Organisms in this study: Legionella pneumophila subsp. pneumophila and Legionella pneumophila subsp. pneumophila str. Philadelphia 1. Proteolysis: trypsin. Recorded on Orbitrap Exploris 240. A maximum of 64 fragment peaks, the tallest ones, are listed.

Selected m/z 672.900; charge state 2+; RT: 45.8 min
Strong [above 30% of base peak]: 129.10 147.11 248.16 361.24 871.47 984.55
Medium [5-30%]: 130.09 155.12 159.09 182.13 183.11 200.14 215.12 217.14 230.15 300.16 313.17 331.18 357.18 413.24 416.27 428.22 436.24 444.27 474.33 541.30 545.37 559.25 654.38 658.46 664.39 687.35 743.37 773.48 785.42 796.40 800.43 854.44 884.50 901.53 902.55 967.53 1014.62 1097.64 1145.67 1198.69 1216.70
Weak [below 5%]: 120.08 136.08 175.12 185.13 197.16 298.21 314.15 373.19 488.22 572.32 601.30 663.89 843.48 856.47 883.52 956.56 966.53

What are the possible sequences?
KAMLQDIAILTK 0.99

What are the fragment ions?
y1-H2O 129.10; y1-NH3 130.09; y1 147.11; b2-H2O 182.13; b2-NH3 183.11; internal-IA 185.13; b2 200.14; y2-H2O 230.15; y2 248.16; internal-IAI 298.21; internal-DIA 300.16; b3-H2O 313.17; b3-NH3 314.15; b3 331.18; internal-LQD 357.18; y3 361.24; internal-MLQ 373.19; internal-DIAI 413.24; a4 416.27; b8++ 436.24; b4 444.27; y4 474.33; internal-MLQD 488.22; y5 545.37; b5 572.32; y6 658.46; precursor-H2O++ 663.89; precursor-NH3++ 664.39; b6 687.35; y7 773.48; b7 800.43; a8 843.48; b8-NH3 854.44; b8 871.47; y8-H2O 883.52; y8-NH3 884.50; y8 901.53; a9 956.56; b9-H2O 966.53; b9-NH3 967.53; b9 984.55; y9 1014.62; b10 1097.64; y10 1145.67; b11 1198.69; y11 1216.70

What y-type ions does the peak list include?
y1, y2, y3, y4, y5, y6, y7, y8, y9, y10 and y11.

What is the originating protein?
Chaperonin GroEL (groEL, Q5ZXP3, Legionella pneumophila), residues 285 to 296.